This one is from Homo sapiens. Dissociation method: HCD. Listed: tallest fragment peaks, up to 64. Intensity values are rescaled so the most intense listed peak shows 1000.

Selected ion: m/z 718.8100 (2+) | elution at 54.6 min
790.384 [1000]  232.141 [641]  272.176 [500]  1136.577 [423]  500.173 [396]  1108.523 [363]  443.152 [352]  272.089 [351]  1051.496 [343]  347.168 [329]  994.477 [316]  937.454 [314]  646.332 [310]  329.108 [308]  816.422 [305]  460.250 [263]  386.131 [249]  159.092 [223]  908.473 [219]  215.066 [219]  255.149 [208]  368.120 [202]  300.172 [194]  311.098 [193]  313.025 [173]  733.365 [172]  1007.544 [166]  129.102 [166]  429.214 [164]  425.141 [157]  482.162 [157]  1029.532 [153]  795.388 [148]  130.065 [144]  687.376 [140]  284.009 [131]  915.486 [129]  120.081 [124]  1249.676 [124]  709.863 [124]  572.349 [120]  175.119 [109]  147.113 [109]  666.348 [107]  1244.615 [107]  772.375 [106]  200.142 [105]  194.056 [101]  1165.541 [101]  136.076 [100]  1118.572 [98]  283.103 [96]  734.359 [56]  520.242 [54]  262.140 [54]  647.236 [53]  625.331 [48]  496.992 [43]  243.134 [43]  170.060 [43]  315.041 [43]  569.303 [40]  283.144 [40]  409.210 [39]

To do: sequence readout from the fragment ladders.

A precursor at m/z 718.8100 with charge 2+ means a neutral mass of 1435.605 Da.

y ladder, starting at 19.018 for water plus a proton, read from the C-terminus:
y1 175.119: +156.101 = R
y2 232.141: +57.022 = G
y3 347.168: +115.027 = D
y4 460.250: +113.082 = L/I
y5 646.332: +186.082 = W
y6 733.365: +87.033 = S
y7 790.384: +57.019 = G
y8 937.454: +147.070 = F
y9 994.477: +57.023 = G
y10 1051.496: +57.019 = G
y11 1108.523: +57.027 = G
y12 1165.541: +57.018 = G
From the final y ion to the full peptide (MH+): 271.07 = a stretch of undetermined residues

b ladder, starting at 1.007 for a proton, read from the N-terminus:
b? 215.066: +214.059 = a stretch of undetermined residues
b? 272.089: +57.023 = G
b? 329.108: +57.019 = G
b? 386.131: +57.023 = G
b? 443.152: +57.021 = G
b? 500.173: +57.021 = G
b? 647.236: +147.063 = F

Combined: [214.059]GGGGGFGSWLDGR. These steps give only the mass of each gap. Each L may be isoleucine.

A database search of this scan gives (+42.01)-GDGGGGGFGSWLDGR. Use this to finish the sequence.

214.059: (+42.01)-GD, 214.059 by calculation
Calculated mass 1435.612 Da; observed 1435.605 Da.

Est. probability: 0.99
Peak identities:
m/z 120.081: Imm-F
m/z 159.092: Imm-W
m/z 175.119: y1
m/z 215.066: b2
m/z 232.141: y2
m/z 272.089: b3
m/z 272.176: internal WL-CO
m/z 300.172: internal WL
m/z 311.098: b4-H2O
m/z 329.108: b4
m/z 347.168: y3
m/z 368.120: b5-H2O
m/z 386.131: b5
m/z 425.141: b6-H2O
m/z 443.152: b6
m/z 460.250: y4
m/z 482.162: b7-H2O
m/z 500.173: b7
m/z 646.332: y5
m/z 647.236: b8
m/z 733.365: y6
m/z 772.375: y7-H2O
m/z 790.384: y7
m/z 937.454: y8
m/z 994.477: y9
m/z 1051.496: y10
m/z 1108.523: y11
m/z 1165.541: y12